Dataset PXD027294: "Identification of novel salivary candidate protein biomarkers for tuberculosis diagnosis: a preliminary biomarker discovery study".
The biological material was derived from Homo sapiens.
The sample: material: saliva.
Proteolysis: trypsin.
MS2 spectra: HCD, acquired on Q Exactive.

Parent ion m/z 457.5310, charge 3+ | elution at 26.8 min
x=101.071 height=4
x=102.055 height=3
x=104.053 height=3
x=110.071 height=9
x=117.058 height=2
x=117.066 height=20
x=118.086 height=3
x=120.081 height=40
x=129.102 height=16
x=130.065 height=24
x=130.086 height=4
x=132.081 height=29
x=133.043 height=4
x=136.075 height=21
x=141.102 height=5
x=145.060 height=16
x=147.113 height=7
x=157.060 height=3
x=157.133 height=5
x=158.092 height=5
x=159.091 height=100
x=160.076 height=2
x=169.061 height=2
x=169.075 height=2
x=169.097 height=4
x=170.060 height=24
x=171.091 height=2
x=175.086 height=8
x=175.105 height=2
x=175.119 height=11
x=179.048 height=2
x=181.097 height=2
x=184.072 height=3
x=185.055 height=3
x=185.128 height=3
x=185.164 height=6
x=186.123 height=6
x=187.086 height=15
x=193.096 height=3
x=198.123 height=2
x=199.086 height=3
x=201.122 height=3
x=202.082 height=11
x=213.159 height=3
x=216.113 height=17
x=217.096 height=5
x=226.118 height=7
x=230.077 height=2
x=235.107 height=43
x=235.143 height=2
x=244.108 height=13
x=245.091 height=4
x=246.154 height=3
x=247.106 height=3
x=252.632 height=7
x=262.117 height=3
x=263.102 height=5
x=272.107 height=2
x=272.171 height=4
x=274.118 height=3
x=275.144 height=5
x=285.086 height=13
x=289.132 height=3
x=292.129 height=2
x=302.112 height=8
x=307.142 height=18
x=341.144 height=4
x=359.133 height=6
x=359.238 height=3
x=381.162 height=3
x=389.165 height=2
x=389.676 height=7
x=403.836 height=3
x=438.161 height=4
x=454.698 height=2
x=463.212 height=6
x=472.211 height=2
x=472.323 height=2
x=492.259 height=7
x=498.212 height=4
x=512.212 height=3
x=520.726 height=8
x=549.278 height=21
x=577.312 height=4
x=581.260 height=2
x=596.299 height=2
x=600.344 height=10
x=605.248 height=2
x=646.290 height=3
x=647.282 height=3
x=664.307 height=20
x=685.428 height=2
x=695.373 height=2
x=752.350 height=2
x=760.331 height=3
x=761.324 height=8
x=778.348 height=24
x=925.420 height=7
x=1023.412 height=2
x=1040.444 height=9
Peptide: DFSLM[+15.9949]ASDDPEK
Est. probability: 0.85
Modifications: oxidation on M5; Precursor error: +0.3 ppm; Cleavages seen: 4 of 11; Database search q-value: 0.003; Organism: Homo sapiens; Residues the ladder does not order: D1-F2, S3-L4, A6-E11
Annotated peaks:
  147.113 y_1+
  761.324 y_7+
  381.162 y_7++
  263.102 b_2+
  463.212 b_4+
  129.102 y_1-H2O+
  130.086 y_1-NH3+
  130.065 y_2-NH3++
  245.091 b_2-H2O+
  235.107 a_2+
  102.055 immonium E
  104.053 immonium M
  120.081 immonium F